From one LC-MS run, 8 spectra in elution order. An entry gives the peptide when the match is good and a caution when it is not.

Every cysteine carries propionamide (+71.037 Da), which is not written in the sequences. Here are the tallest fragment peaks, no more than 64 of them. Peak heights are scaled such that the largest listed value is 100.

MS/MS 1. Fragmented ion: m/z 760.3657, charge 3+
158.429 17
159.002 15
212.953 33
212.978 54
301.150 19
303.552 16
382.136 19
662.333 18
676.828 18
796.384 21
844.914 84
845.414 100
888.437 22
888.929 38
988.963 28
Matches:
1. TAQSNSPAPASAM[Oxidation]AGKEEGLSTR at M+2 | tentative
Annotation:
b3	301.150
y13^2+	676.828
y16^2+	796.384
y17^2+	844.914
y17^2+ 13C	845.414
y18^2+	888.437
y20^2+	988.963

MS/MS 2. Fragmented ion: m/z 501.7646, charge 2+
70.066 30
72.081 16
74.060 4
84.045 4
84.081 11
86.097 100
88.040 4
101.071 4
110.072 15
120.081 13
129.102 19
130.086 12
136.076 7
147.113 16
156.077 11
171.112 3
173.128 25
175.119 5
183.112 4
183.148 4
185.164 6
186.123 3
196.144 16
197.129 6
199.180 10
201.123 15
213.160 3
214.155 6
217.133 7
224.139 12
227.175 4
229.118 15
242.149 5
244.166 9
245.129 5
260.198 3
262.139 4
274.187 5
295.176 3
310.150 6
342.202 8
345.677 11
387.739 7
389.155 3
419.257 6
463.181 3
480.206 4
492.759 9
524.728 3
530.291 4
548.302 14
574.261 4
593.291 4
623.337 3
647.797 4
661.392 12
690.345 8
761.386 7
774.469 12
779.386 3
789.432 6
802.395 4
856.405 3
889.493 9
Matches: not identified

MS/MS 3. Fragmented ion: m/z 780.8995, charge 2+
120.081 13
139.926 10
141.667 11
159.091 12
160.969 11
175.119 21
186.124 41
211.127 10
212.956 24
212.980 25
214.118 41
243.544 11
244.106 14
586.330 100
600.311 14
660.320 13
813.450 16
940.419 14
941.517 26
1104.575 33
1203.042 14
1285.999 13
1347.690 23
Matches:
1. NVGWYQQVPGSGLR | fairly confident
Precursor mass error: -0.0 ppm
Intensity explained: 64%
Backbone bonds with an ion: 6 of 13
Annotation:
imm(W)	159.091
y1	175.119
a2	186.124
b2	214.118
internal GW	244.106
y6	586.330
y8	813.450
y9	941.517
y10	1104.575
y12	1347.690

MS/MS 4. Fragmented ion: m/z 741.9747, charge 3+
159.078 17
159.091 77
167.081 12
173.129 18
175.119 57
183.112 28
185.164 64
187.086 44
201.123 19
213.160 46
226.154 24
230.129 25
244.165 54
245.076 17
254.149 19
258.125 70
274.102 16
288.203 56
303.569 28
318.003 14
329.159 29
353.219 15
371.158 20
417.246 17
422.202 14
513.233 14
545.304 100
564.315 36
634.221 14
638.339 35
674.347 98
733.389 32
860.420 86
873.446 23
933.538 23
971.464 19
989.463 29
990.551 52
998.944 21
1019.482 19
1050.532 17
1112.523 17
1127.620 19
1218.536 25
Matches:
1. AWATGDCDNGGDEWEQEIR at M+1 | fairly confident
2. AWATGDCDN[Deamidated]GGDEWEQEIR | doubtful
Intensity explained: 51%
Backbone bonds with an ion: 10 of 18
Annotation, assuming the first:
internal TG	159.078
imm(W)	159.091
y1	175.119
a2	230.129
internal DE	245.076
b2	258.125
internal TGD	274.102
y2	288.203
b3	329.159
y3	417.246
y6-NH3^2+	422.202
y4	545.304
y5	674.347
y6	860.420
y7-H2O	971.464
y7	989.463
y10	1218.536

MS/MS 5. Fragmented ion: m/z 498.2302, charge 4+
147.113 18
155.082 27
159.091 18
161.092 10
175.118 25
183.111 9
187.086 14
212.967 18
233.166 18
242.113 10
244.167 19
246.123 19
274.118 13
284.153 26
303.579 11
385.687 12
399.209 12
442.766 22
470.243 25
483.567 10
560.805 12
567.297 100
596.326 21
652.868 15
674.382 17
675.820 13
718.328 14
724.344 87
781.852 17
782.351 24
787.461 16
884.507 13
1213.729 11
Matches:
1. GPSWDPFRDW[Oxidation]YPAHSR | leaning
Annotation:
b2	155.082
imm(W)	159.091
y1	175.118
b3	242.113
internal SW-CO	246.123
internal SW	274.118
y5^2+	284.153
y3	399.209
y4	470.243
y5	567.297
y10^2+	675.820
internal PFRDW[Oxidation]	718.328
y11^2+	724.344
y12^2+	781.852
y12^2+ 13C	782.351

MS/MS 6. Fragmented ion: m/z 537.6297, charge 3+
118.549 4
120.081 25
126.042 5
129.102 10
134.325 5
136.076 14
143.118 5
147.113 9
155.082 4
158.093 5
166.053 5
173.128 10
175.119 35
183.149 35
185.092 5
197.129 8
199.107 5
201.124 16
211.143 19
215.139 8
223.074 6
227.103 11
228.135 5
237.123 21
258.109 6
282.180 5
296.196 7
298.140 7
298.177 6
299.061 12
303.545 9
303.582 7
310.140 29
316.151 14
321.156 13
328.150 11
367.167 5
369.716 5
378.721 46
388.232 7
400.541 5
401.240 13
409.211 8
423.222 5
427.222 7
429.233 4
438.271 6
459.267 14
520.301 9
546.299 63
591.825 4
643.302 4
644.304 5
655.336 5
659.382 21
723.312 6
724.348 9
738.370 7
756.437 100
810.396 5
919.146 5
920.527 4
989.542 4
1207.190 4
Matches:
1. LSDIPETVPLSAVNR | confident
Precursor mass error: -0.2 ppm
Intensity explained: 65%
Backbone bonds with an ion: 10 of 14
Annotation:
y1-NH3	158.093
a2	173.128
y1	175.119
internal IP-CO	183.149
internal VP	197.129
internal PE-CO	199.107
b2	201.124
internal IP	211.143
internal PE	227.103
b3-H2O	298.140
internal TVP	298.177
internal PET-H2O	310.140
b3	316.151
internal PET	328.150
y7-H2O^2+	369.716
y7^2+	378.721
y3	388.232
a4	401.240
internal PETV	427.222
b4	429.233
y4	459.267
y5	546.299
y11^2+	591.825
b6	655.336
y6	659.382
b7-H2O	738.370
y7	756.437

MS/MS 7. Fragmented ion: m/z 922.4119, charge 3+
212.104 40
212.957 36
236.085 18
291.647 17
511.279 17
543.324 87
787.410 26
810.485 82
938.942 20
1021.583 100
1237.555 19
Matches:
1. WDGETAICDDGATYCPNPGIPLGTR at M+1 | tentative
Annotation:
internal PN	212.104
y5	543.324
y8	810.485
y10	1021.583

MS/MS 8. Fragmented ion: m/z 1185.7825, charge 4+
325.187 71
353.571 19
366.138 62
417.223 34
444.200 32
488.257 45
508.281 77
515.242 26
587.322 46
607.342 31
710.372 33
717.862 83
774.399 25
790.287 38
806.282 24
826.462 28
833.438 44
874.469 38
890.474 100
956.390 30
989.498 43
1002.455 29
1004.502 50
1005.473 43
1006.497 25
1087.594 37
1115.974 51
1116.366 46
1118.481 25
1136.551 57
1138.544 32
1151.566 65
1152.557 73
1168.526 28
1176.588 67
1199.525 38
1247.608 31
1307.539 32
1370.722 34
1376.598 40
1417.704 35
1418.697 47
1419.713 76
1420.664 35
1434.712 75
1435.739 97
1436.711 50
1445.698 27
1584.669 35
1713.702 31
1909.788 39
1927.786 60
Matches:
1. AWWANMFHFDNYEGSAPNLYVWNDMNEPSVFNGPEVTM[Oxidation]LK at M+3 | leaning
Annotation:
internal PNL	325.187
y7^2+	417.223
b3	444.200
y4	508.281
b4	515.242
y5	607.342
y13^2+	717.862
y8-CH4SO	826.462
y7	833.438
y8	890.474
y9	1004.502
y10	1151.566
y13-CH4SO	1370.722
y13-NH3	1417.704
y13-NH3 13C	1418.697
y13-NH3 13C2	1419.713
y13	1434.712
b16-H2O	1909.788
b16	1927.786

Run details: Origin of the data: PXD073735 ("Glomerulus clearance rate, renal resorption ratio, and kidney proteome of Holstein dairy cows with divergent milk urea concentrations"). Species of origin: Bos taurus. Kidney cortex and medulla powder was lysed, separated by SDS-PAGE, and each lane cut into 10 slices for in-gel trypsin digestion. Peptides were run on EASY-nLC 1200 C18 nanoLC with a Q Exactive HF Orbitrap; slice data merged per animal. Sample details: strain: German Holstein; material: kidney cortex and medulla; medium: total mixed ration, 15% crude protein. The proteins had been digested by trypsin. Analysis was carried out on Q Exactive HF.